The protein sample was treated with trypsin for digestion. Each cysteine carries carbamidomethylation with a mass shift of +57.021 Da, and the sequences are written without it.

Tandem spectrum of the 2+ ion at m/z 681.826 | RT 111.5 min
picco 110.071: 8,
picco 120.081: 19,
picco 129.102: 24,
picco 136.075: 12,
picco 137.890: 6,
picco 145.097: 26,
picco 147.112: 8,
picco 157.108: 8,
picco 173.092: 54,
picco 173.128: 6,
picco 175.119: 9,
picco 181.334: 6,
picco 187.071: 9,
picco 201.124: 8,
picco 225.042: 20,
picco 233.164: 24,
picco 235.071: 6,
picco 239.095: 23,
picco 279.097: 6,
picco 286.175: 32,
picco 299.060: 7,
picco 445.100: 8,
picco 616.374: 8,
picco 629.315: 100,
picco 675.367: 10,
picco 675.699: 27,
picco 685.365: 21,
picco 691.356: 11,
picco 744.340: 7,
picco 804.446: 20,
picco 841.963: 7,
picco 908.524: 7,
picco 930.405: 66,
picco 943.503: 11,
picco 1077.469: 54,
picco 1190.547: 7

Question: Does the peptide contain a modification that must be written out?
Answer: No, there is none to report.

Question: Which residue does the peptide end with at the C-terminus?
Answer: Arginine, symbol R.

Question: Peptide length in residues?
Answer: The peptide is 12 residues long.

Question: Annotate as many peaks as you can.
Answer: 175.12 [y1] | 629.32 [y5] | 744.34 [y6] | 930.41 [y8] | 1077.47 [y9] | 1190.55 [y10] | 173.09 [b2] | 286.18 [b3] | 157.11 [y1-H2O] | 145.10 [a2] | 187.07 [int. GE] | 120.08 [immonium F]

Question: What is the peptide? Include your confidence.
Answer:
* TALFGEDPNWGR: 99%

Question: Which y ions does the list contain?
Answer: y1, y5, y6, y8, y9 and y10.